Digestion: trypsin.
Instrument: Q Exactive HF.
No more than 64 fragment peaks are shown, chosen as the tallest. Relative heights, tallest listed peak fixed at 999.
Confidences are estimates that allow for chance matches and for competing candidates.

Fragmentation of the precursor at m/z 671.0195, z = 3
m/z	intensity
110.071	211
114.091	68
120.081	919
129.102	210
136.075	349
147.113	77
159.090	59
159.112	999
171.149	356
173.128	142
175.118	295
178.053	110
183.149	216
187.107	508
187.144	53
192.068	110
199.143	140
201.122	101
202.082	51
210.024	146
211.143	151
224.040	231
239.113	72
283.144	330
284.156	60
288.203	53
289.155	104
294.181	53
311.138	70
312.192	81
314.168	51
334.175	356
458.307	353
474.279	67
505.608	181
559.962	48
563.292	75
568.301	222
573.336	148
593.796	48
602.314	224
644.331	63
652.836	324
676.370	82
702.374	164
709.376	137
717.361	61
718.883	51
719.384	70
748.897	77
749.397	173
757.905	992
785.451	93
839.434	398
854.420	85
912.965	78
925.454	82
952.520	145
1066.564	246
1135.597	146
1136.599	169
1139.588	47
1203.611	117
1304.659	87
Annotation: {"a(2)": 159.112, "y(13)++": 757.905, "imm(F)": 120.081, "b(2)": 187.107, "y(7)": 839.434, "b(3)": 334.175, "y(4)": 458.307, "imm(Y)": 136.075, "internal-FY-CO": 283.144, "y(11)++": 652.836, "y(1)": 175.118, "y(9)": 1066.564, "y(10)++": 602.314, "internal-PL-CO": 183.149, "imm(H)": 110.071, "y(13)-NH3++": 749.397, "y(6)": 702.374, "internal-PL": 211.143, "y(5)": 573.336, "y(8)": 952.520, "y(12)++": 709.376, "y(10)": 1203.611, "y(11)": 1304.659, "internal-PLT": 312.192, "y(15)++": 912.965, "y(13)-H2O++": 748.897, "internal-PLTHN": 563.292, "internal-TH": 239.113, "internal-FY": 311.138, "y(11)-NH3++": 644.331, "y(2)": 288.203, "internal-PLT-H2O": 294.181, "y(14)+++": 559.962, "y(10)-NH3++": 593.796}
Best hit: SVFYPLTHNLHEDGILR (very strong)
Molecular formula: C92H139N25O26
Precursor neutral mass: 2010.037 Da
Stretches of unproven order: S1-V2, G14-I15